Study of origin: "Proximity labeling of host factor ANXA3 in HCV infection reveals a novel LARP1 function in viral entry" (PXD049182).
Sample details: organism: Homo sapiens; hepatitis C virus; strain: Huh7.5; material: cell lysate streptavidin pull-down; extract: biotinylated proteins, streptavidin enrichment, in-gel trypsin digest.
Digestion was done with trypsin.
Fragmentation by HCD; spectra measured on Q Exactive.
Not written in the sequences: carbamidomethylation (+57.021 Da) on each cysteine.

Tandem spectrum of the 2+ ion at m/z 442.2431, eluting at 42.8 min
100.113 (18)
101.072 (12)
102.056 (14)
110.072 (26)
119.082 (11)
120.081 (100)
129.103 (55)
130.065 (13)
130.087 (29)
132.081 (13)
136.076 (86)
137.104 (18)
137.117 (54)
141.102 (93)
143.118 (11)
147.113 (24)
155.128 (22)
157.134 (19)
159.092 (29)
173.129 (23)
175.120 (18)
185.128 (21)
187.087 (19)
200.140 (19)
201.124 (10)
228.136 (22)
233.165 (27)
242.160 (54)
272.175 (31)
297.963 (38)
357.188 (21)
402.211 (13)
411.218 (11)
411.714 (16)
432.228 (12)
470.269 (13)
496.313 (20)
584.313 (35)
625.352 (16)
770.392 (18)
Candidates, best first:
1) LWNLDSK(+8): secure, 99%
PTMs: a heavy SILAC label on K7
Molecular formula: C34[13C]6H62N8[15N]2O12
Explained intensity: 25%
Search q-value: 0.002
Protein match: Striatin-3 (STRN3, Q13033)
Protein positions: 749-755
Precursor neutral mass: 882.472 Da
Residues whose order the peaks leave open: none
Matched peaks:
100.113 (18) = ?
101.072 (12) = ?
102.056 (14) = ?
110.072 (26) = ?
119.082 (11) = ?
120.081 (100) = ?
129.103 (55) = ?
130.065 (13) = ?
130.087 (29) = ?
132.081 (13) = ?
136.076 (86) = ?
137.104 (18) = ?
137.117 (54) = y1-H2O+
141.102 (93) = ?
143.118 (11) = ?
147.113 (24) = ?
155.128 (22) = y1+
157.134 (19) = ?
159.092 (29) = Imm-W
173.129 (23) = ?
175.120 (18) = ?
185.128 (21) = ?
187.087 (19) = ?
200.140 (19) = ?
201.124 (10) = ?
228.136 (22) = ?
233.165 (27) = ?
242.160 (54) = y2+
272.175 (31) = a2+
297.963 (38) = ?
357.188 (21) = y3+
402.211 (13) = ?
411.218 (11) = ?
411.714 (16) = ?
432.228 (12) = ?
470.269 (13) = y4+
496.313 (20) = ?
584.313 (35) = y5+
625.352 (16) = ?
770.392 (18) = y6+